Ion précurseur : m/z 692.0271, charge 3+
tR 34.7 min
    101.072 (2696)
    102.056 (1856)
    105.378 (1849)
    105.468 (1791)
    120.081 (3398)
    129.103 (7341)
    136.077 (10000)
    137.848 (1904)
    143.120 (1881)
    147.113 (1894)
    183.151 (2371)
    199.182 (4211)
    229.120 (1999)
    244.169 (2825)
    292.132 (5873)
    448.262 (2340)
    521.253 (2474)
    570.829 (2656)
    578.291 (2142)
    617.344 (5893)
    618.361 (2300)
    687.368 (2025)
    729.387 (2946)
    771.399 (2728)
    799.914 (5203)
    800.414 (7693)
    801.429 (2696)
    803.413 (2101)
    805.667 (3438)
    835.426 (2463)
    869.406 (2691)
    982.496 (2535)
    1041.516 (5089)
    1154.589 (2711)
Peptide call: AGYLAPLDKYLDASSTFNK
Conf.: strong, 90%
Modified residues: none
Calculated mass: 2073.0419 Da
Explained intensity: 51%
Bond coverage: 7 of 18
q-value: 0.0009
Species: Acididesulfobacillus acetoxydans
Annotated peaks:
- 147.113: y1
- 869.406: y8
- 982.496: y9
- 799.914: y14²⁺
- 835.426: y15²⁺
- 292.132: b3
- 801.429: b8
- 129.103: y1-H2O
- 578.291: y5-H2O
- 687.368: b13-H2O²⁺
- 101.072: a2
- 120.081: imm(F)
- 136.077: imm(Y)
- 800.414: y14²⁺ 13C

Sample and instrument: Organism(s): Acididesulfobacillus acetoxydans. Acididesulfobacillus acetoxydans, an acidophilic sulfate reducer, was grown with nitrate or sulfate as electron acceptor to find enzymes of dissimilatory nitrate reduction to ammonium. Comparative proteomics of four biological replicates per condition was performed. The sample: strain: DSM 29876; material: cells; medium: anoxic basal medium with glycerol and yeast extract; time: mid-exponential phase; treatment: sulfate as electron acceptor (20 mM sulfate). Enzyme: trypsin. Run on Orbitrap Exploris 480, fragmented with HCD.